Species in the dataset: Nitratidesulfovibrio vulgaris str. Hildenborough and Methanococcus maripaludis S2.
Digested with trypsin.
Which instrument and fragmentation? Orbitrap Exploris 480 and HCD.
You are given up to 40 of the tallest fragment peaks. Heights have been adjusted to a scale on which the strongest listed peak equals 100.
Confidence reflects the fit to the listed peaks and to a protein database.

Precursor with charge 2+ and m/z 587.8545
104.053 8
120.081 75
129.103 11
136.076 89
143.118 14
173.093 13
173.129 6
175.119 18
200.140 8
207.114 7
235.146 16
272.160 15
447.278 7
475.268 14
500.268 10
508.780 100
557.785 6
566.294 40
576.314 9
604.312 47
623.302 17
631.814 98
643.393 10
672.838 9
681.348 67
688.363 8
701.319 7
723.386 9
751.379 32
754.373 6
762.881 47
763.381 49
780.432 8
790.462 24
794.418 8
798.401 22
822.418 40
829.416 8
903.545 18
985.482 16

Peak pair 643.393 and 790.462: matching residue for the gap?
Subtraction gives 147.069, which matches the residue mass of phenylalanine (F) (147.068).

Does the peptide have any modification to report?
No, there is none to report.

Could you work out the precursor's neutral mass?
Multiplying (m/z − 1.00728) by 2 gives a neutral mass of 1173.694 Da.

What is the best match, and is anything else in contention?
TAVIFINQIR
P(correct): 99%

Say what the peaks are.
120.081 -> immonium F | 173.093 -> b(2) | 175.119 -> y(1) | 272.160 -> b(3) | 643.393 -> y(5) | 790.462 -> y(6) | 903.545 -> y(7)

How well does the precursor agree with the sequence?
That is an error of +6.3 ppm, since the calculated m/z is 587.8508.

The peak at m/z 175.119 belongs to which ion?
That's y(1) at m/z 175.119, in other words the last residue (R), charge 1+.

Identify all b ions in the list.
b2 and b3.